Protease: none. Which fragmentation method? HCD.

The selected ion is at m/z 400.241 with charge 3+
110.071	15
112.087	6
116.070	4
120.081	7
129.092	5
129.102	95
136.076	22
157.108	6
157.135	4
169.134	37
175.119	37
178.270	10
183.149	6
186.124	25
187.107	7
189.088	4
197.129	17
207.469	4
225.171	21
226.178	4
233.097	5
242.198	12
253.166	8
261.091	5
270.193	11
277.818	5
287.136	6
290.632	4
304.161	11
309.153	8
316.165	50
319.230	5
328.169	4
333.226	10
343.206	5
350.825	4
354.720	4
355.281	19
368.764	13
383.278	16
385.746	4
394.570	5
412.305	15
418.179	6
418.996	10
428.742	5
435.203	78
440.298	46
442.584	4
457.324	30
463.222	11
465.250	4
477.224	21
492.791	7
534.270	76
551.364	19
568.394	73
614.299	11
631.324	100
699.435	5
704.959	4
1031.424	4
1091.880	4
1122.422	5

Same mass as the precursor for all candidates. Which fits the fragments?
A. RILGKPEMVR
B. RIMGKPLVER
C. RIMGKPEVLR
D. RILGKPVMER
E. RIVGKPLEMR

Answer: D (RILGKPVMER).

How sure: high
Peak labels: 112.087 immonium R-NH3, 157.108 y1-H2O, 169.134 internal PV-CO, 175.119 y1, 186.124 internal GK, 197.129 internal PV, 233.097 internal ME-CO, 242.198 a2, 253.166 b2-NH3, 261.091 internal ME, 270.193 b2, 287.136 y2-NH3, 304.161 y2, 316.165 y5++, 328.169 internal PVM, 333.226 b6++, 355.281 a3, 383.278 b3, 394.570 precursor-NH3+++, 412.305 a4, 418.179 y3-NH3, 435.203 y3, 440.298 b4, 534.270 y4, 551.364 b5-NH3, 568.394 b5, 614.299 y5-NH3, 631.324 y5